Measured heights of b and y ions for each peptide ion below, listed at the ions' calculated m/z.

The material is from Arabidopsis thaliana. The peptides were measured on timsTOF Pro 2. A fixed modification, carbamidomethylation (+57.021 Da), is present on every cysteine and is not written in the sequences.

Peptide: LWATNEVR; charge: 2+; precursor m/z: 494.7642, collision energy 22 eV
300.171/0.56 b2,517.273/0.55 y4,618.321/0.28 y5,689.358/1.00 y6,875.437/0.45 y7

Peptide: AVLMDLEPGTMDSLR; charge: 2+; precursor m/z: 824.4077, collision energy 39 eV
284.197/0.70 b3,415.237/0.44 b4,490.262/0.30 y4,530.264/0.19 b5,621.302/0.04 y5,
643.348/0.48 b6,772.391/0.38 b7,779.372/0.07 y7,876.424/1.00 y8,1005.467/0.24 y9,
1118.551/0.20 y10,1233.578/0.22 y11,1364.618/0.26 y12

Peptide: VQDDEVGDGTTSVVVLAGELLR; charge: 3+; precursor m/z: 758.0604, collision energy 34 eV
587.351/1.00 y5,658.388/0.62 y6,686.299/0.46 b6,743.321/0.53 b7,771.472/0.70 y7,
870.541/0.35 y8,1303.565/0.14 b13

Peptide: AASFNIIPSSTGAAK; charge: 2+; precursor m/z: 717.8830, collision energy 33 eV
218.150/0.25 y2,447.256/0.14 y5,604.309/0.29 b6,621.320/0.25 y7,717.393/0.18 b7,
718.373/1.00 y8,814.446/0.26 b8,831.457/0.26 y9,944.541/0.19 y10,1058.584/0.23 y11,
1089.557/0.11 b11

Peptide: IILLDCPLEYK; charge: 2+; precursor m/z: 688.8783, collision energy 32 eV
227.175/0.75 b2,439.219/0.64 y3,552.303/0.90 y4,568.370/0.09 b5,649.356/0.55 y5,
728.401/1.00 b6,809.386/0.90 y6,825.454/0.26 b7,924.413/0.58 y7,1037.497/0.48 y8,
1150.581/0.63 y9

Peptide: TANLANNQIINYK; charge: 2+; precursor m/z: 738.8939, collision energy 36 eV
287.135/0.55 b3,400.219/1.00 b4,424.219/0.83 y3,471.256/0.77 b5,537.303/0.78 y4,
650.387/0.46 y5,778.446/0.63 y6,892.489/0.27 y7

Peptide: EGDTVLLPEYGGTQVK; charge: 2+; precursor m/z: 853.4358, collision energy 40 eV
302.098/0.73 b3,403.146/0.62 b4,475.287/0.77 y4,502.214/0.46 b5,615.298/1.00 b6,
728.383/0.39 b7,752.394/0.43 y7,978.489/0.46 y9,1091.573/0.40 y10,1204.657/0.52 y11